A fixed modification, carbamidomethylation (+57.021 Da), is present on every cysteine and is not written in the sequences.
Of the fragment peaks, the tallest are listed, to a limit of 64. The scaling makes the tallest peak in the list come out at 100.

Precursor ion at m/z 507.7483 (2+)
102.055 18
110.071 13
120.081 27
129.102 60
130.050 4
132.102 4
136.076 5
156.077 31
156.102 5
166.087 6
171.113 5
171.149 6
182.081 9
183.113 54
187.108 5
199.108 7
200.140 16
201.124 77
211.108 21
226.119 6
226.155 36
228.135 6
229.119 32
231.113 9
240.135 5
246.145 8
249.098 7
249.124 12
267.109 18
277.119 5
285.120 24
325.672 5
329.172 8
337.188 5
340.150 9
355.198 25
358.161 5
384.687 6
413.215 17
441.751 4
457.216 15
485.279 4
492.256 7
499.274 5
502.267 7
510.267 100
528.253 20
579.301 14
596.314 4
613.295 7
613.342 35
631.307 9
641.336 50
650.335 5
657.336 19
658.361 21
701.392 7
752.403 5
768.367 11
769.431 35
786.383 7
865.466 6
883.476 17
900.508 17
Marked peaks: {"y1 +H": 156.077, "y2 +E": 285.120, "y3 +K": 413.215, "y4 +P": 510.267, "y5 +F": 657.336, "y5++": 329.172, "y6 +E": 786.383, "b2 +EV": 229.119, "b3 +E": 358.161, "y2-H2O": 267.109, "y4-H2O": 492.256, "y6-H2O": 768.367, "y6-H2O++": 384.687, "b2-H2O": 211.108, "b3-H2O": 340.150, "a1": 102.055, "a2": 201.124, "internal PK": 226.155, "internal EF-CO": 249.124, "internal EF": 277.119, "internal PKE-H2O": 337.188, "internal PKE": 355.198, "internal EFPK": 502.267, "immonium H": 110.071, "immonium F": 120.081}
Top candidate: EVEFPKEH
Confidence: 99%
Mods: none
Molecular formula: C46H67N11O15
Precursor mass error: +0.2 ppm
Intensity explained: 51%
Bonds covered: 6 of 7
From protein: DNaJ domain (Prokaryotic heat shock protein) (dnj-19, O16303)
Protein positions: 361-368
Measured neutral mass: 1013.482 Da
Stretches of unproven order: E1-V2

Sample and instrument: In terms of species, the sample is from Caenorhabditis elegans. Conditions of this sample: strain: syp-4::ha(ie29); gfp::cosa-1(meIs8); genotype: HA-tagged SYP-4, GFP-tagged COSA-1; material: meiotic nuclei from germline; time: young adult (48 hours after L1); medium: peptone-enriched nematode growth medium with E. coli OP50; treatment: bait: anti-HA antibody (SYP-4::HA); extract: anti-HA immunoprecipitation, in-gel digestion. Enzyme: chymotrypsin.